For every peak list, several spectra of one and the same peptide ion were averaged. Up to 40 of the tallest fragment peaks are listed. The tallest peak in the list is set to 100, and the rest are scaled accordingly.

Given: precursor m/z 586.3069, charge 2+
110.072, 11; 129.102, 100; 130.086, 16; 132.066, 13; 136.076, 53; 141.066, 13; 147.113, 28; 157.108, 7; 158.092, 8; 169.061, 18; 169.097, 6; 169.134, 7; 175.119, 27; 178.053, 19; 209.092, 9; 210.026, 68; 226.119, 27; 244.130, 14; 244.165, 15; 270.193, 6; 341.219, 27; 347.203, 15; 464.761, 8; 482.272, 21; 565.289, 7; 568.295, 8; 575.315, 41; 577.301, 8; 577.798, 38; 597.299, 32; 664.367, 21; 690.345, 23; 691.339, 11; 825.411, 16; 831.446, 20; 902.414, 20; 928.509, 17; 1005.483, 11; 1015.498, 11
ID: RLPDDVEATR
Probability: 0.99
Mods: none | Calculated mass: 1170.5993 Da | Intensity explained: 35% | Bond coverage: 6 of 9 | Residues the ladder does not order: P3-D4, V6-E7, A8-T9
What each peak is: 175.119 (y1), 347.203 (y3), 575.315 (y5), 690.345 (y6), 902.414 (y8), 1015.498 (y9), 270.193 (b2), 482.272 (b4), 597.299 (b5), 825.411 (b7), 157.108 (y1-H2O), 158.092 (y1-NH3), 577.301 (parent-H2O^2+), 577.798 (parent-NH3^2+), 691.339 (y6 isotope)

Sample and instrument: Sample origin: Escherichia coli. Dissociation method: HCD.